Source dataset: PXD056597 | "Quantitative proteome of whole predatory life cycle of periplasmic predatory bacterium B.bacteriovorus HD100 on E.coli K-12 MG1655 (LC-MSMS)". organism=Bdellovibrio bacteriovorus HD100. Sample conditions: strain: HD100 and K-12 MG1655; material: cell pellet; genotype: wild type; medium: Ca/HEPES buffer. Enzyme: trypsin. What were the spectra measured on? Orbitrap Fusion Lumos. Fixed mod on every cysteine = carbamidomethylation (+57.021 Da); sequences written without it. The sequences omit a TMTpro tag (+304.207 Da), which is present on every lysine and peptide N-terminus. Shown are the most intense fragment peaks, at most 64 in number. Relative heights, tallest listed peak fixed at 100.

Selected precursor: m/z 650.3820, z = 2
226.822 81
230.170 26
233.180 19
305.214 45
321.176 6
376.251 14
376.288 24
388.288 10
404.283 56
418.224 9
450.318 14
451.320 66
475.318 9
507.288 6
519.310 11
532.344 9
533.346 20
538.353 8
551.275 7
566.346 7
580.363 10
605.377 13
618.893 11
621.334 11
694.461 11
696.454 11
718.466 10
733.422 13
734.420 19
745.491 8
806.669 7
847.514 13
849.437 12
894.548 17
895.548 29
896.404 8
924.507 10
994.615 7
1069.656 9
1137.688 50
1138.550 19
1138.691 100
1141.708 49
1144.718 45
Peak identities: 451.320 is y1; 580.363 is y2; 924.507 is y6; 376.251 is b1; 507.288 is b2; 849.437 is b6; 305.214 is intact tag
Potential peptides:
* AMAAAEK - probable
Theoretical neutral mass: 1298.7514 Da | Error: -1.5 ppm | Cleavages seen: 4 of 6 | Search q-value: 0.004 | Order not fixed by the main ion series: none